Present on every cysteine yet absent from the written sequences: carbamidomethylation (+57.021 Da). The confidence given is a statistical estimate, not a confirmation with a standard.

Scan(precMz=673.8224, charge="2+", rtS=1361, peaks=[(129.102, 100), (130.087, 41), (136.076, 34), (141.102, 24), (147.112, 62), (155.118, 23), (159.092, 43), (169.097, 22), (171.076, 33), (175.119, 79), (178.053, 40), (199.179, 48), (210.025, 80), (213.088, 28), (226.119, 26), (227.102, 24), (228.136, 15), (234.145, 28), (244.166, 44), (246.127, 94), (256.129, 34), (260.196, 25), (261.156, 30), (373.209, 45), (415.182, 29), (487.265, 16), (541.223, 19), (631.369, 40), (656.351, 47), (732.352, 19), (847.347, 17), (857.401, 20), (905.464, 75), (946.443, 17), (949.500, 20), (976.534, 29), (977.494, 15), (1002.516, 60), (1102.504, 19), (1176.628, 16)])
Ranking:
#1 CLQNVLEDNNK - very likely, 90%
Mass error: +0.5 ppm
Explained peaks: [(147.112, "y1"), (261.156, "y2"), (732.352, "y6"), (129.102, "y1-18"), (130.087, "y1-17"), (246.127, "a2")]

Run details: The origin of the sample is Apis mellifera. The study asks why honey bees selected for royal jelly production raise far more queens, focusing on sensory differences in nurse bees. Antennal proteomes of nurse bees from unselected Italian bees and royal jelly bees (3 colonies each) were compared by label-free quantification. Proteins were digested with trypsin. MS/MS acquired on Q Exactive.